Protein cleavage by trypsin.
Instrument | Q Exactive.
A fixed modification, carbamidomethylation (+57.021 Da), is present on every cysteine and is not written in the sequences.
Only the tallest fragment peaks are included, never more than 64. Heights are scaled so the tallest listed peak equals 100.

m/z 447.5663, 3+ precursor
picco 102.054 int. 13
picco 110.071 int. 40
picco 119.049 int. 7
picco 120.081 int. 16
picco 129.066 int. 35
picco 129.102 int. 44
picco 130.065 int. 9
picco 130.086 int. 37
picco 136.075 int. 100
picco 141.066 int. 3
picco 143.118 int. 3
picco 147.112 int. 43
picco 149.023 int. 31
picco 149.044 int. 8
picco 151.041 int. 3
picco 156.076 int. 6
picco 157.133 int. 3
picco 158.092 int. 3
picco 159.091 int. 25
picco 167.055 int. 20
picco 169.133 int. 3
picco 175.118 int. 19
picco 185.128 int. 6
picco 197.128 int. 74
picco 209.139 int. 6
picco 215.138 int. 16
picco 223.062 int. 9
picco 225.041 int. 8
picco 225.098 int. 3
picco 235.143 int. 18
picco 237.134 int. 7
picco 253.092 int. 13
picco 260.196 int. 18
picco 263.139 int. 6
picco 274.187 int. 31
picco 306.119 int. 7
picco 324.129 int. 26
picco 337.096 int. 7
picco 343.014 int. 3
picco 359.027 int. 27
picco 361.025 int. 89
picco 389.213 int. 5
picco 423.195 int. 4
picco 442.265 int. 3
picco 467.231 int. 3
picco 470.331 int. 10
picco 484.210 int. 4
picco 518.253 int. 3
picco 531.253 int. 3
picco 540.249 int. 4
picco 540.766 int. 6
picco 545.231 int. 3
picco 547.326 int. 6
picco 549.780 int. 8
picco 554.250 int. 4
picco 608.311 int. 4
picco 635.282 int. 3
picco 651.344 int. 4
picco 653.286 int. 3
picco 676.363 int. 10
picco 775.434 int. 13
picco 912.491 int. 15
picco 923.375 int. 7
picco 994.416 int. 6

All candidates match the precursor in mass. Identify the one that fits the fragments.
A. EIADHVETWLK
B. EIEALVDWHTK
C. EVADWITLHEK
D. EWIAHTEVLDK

A. Matched ions (b and y): 7 for A, 2 for B, 1 for C and 2 for D.

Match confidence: 0.99
Ion assignments: 147.11 is y1; 260.20 is y2; 547.33 is y4; 676.36 is y5; 775.43 is y6; 912.49 is y7; 549.78 is y9 2+; 129.10 is y1-H2O; 130.09 is y1-NH3; 102.05 is a1; 215.14 is a2; 324.13 is int(ADH); 423.20 is int(ADHV); 110.07 is imm(H); 159.09 is imm(W)